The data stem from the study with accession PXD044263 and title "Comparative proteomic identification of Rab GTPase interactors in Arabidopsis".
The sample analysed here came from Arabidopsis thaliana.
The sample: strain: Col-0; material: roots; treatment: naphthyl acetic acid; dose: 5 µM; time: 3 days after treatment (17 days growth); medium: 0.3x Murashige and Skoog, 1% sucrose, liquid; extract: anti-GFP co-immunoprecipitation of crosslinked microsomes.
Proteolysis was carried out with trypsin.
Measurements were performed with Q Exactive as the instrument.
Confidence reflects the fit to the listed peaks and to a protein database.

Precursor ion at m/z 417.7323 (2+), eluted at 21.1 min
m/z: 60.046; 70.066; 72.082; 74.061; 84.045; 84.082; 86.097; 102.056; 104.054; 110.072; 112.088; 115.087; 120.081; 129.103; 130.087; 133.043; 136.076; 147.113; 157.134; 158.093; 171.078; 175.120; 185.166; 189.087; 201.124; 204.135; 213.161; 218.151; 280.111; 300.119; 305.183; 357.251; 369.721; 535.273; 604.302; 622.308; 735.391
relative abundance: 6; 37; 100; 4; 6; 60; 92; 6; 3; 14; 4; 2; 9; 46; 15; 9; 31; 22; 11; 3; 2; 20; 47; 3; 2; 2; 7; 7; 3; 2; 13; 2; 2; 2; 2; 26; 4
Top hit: VLSTESAK, very high
Chemical formula: C35H63N9O14; Monoisotopic mass: 833.4494 Da; Error: +0.7 ppm; Explained intensity: 75%; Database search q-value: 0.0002; Observed mass: 833.450 Da; Residues whose order the peaks leave open: T4-E5
Assigned peaks: 147.113 [y1+], 218.151 [y2+], 305.183 [y3+], 535.273 [y5+], 622.308 [y6+], 735.391 [y7+], 213.161 [b2+], 129.103 [y1-H2O+], 130.087 [y1-NH3+], 201.124 [y2-NH3+], 604.302 [y6-H2O+], 185.166 [a2+], 171.078 [internal ST-H2O], 189.087 [internal ST], 60.046 [imm S], 72.082 [imm V], 74.061 [imm T], 84.045 [imm E-H2O], 84.082 [imm K-NH3], 86.097 [imm L/I], 102.056 [imm E]